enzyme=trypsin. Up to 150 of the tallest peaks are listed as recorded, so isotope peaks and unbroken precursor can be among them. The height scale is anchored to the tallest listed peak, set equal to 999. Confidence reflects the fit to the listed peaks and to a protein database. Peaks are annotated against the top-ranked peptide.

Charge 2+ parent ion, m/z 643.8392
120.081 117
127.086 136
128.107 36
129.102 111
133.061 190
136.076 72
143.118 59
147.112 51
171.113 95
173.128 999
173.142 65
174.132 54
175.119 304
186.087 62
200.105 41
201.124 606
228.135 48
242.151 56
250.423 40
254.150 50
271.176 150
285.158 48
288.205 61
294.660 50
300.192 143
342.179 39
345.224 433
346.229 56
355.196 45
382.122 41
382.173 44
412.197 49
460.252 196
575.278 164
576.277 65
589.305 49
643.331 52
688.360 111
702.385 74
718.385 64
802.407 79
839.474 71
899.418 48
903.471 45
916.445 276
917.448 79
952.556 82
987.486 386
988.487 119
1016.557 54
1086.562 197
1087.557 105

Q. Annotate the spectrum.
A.
ion	m/z
y1 +R	175.12
y2 +L	288.21
y3 +G	345.22
y4 +D	460.25
y5 +D	575.28
y6 +I	688.36
y7 +N	802.41
y8 +N	916.45
y9 +A	987.49
y10 +V	1086.56
b2 +SI	201.12
b3 +V	300.19
y2-NH3	271.18
y8-NH3	899.42
a2	173.13
VA-CO internal	143.12
VA internal	171.11
AN internal	186.09
NI internal	228.14
VAN internal	285.16
NNI internal	342.18
a2 M+1	174.13
y3 M+1	346.23
y5 M+1	576.28
y8 M+1	917.45
y9 M+1	988.49
y10 M+1	1087.56

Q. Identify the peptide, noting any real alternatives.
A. SIVANNIDDGLR - secure

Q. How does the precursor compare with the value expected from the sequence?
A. The calculated value is m/z 643.8386, and the resulting error is +0.9 ppm.